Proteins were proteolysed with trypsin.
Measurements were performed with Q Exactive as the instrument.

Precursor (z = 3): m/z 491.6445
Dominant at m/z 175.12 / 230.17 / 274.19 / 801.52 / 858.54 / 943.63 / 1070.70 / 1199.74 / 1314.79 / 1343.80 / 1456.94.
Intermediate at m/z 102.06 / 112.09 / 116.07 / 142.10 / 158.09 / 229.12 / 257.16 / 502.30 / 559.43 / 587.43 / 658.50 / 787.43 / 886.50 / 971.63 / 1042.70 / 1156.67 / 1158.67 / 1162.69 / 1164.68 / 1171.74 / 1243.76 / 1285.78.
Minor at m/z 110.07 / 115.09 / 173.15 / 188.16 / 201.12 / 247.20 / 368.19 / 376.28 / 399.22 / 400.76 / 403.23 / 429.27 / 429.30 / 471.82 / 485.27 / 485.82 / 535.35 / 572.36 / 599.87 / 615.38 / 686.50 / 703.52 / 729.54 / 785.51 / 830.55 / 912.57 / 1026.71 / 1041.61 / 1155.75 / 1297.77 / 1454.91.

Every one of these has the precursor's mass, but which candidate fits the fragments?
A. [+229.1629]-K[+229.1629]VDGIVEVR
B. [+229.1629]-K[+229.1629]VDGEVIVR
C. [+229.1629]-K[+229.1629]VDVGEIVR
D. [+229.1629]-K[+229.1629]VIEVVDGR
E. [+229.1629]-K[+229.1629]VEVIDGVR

A
Matches (b and y ions) = 14 for A, 10 for B, 8 for C, 5 for D and 7 for E.

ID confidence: very high
Fragment matches: 274.19 -> y_2, 1199.74 -> b_7, 801.52 -> b_3, 175.12 -> y_1, 943.63 -> a_5, 1070.70 -> b_6, 858.54 -> b_4, 230.17 -> cleaved tag, 158.09 -> y_1-NH3, 559.43 -> a_1, 587.43 -> b_1, 257.16 -> y_2-NH3, 1042.70 -> a_6, 658.50 -> a_2, 886.50 -> y_8, 787.43 -> y_7, 1171.74 -> a_7, 102.06 -> immonium E, 502.30 -> y_4, 971.63 -> b_5, 229.12 -> int VE, 112.09 -> immonium R-NH3, 686.50 -> b_2, 201.12 -> int VE-CO, 403.23 -> y_3, 615.38 -> y_5, 830.55 -> a_4, 485.27 -> y_4-NH3, 399.22 -> int GIVE